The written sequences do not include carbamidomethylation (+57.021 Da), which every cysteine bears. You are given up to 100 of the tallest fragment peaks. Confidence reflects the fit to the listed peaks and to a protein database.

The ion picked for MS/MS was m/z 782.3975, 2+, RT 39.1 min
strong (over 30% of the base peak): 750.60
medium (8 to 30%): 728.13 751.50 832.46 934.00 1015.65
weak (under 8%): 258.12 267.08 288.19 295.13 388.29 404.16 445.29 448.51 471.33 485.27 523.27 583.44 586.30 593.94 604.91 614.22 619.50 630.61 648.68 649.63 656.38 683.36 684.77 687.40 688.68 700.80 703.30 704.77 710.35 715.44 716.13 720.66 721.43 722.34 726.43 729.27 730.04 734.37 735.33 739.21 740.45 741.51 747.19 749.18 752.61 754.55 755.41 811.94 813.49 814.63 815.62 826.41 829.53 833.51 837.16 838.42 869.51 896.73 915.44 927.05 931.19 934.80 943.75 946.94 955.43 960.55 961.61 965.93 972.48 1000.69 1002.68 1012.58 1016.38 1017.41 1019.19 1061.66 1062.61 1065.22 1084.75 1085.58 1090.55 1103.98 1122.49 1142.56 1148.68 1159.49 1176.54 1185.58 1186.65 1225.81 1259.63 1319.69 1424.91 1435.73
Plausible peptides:
- [+27.9949]-CVQSTKPSLM[+15.9949]IQK (prob. 0.90)
Mods: formylation on the N-terminus and oxidation on M10 | Formula: C65H114N18O22S2 | Precursor error: +0.5 ppm | Cleavages seen: 6 of 12 | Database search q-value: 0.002 | Organism: Homo sapiens | Order not fixed by the main ion series: C1-V2, Q3-S4, S8-M10, I11-K13
Interpreted peaks: 735.33 = y6, 832.46 = y7 +P, 960.55 = y8 +K, 1061.66 = y9 +T, 288.19 = b2 +[+27.9949]-CV, 1176.54 = b10, 814.63 = y7-H2O, 485.27 = b4-H2O, 586.30 = b5-H2O, 715.44 = b6-NH3, 1012.58 = b9-NH3, 815.62 = y7-H2O M+1, 833.51 = y7 M+1, 1062.61 = y9 M+1

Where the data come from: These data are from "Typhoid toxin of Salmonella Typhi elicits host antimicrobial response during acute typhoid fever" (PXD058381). Sample species: Homo sapiens. Sample details: material: blood plasma, immunodepleted of 14 abundant proteins. Digestion was done with trypsin. Instrument = LTQ Orbitrap Elite; fragmentation = CID. Fragments were measured at unit resolution, so match them within 0.5 m/z.